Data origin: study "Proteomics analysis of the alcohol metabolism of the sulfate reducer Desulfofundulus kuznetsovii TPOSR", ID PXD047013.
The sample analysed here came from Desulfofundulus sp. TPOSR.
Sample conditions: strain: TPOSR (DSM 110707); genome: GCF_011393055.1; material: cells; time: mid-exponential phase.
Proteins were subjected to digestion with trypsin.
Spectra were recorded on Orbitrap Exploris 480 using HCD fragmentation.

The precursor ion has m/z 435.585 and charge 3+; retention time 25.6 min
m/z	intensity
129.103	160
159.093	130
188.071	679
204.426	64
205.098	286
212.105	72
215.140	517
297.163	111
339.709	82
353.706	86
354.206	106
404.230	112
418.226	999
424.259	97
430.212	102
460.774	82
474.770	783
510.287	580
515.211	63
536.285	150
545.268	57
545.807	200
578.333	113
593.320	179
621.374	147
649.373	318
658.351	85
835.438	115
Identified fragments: 215.140 -> y2, 593.320 -> b5, 297.163 -> b5^2+, 353.706 -> b6^2+, 418.226 -> b7^2+, 474.770 -> b8^2+, 510.287 -> b9^2+, 545.807 -> b10^2+
First choice: ERLGHIELAAPV (confidence 99%)
Modifications: none
Chemical formula: C58H97N17O17
Matched intensity: 53%
Cleavages seen: 6 of 11
Protein match: DNA-directed RNA polymerase subunit beta' (rpoC, A0A1M6LZ86)
Position in protein: 90-101